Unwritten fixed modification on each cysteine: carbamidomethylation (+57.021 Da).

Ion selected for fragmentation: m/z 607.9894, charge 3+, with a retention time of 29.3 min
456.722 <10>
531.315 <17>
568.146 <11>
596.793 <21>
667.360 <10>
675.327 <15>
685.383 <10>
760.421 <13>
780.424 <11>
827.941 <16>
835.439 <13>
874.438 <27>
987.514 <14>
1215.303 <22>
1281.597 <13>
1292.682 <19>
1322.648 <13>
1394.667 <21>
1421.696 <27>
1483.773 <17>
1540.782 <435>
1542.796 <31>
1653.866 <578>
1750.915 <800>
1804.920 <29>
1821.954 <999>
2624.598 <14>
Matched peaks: 531.315 is y5, 596.793 is b11++, 835.439 is b8, 874.438 is y8, 987.514 is y9, 1483.773 is y13, 1540.782 is y14, 1653.866 is y15, 1750.915 is y16, 1821.954 is p
Rank 1: APIGDRPQLDEVEAALK (prob. 0.99)
Modifications: none
Calculated monoisotopic mass: 1820.9632 Da
Precursor error: -9.2 ppm
Bonds covered: 8 of 16
From protein: alanine--glyoxylate transaminase (PDIGIT_LOCUS11434, A0A9W4UNW8)
Protein positions: 326-342
Organism: Periconia digitata
Order taken from the database: D5-Q8, D10-E11, E13-K17

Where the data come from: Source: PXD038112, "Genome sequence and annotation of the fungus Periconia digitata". Organism(s): Periconia digitata. The digest was prepared with trypsin. The instrument in this experiment was timsTOF Pro.